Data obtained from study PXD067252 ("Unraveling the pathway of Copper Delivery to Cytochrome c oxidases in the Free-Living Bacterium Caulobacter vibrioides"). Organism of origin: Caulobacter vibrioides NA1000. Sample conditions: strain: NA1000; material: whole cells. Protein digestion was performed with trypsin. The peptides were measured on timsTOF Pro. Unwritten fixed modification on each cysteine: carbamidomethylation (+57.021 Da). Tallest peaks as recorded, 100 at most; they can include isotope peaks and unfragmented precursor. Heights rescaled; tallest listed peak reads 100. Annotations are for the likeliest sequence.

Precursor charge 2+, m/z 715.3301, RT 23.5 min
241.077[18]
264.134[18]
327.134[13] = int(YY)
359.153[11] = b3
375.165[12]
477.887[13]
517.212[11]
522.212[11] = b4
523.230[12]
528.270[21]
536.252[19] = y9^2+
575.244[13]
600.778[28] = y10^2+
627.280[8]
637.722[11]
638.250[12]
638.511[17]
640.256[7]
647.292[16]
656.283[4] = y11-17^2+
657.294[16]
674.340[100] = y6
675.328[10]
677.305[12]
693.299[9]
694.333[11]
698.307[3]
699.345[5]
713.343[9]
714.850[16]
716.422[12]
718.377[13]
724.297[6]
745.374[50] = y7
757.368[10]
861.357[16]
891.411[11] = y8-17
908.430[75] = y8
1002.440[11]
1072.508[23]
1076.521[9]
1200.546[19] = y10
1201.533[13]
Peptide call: TQEYYAFGHASR (prob. 0.90)
Modified residues: none | Monoisotopic mass: 1428.6422 Da | Intensity explained: 47% | Backbone bonds with an ion: 5 of 11 | Protein: Glucosylceramidase (CCNA_01833, A0A0H3C8X1) | Precursor neutral mass: 1428.646 Da | Residues whose order the peaks leave open: T1-Q2, F7-R12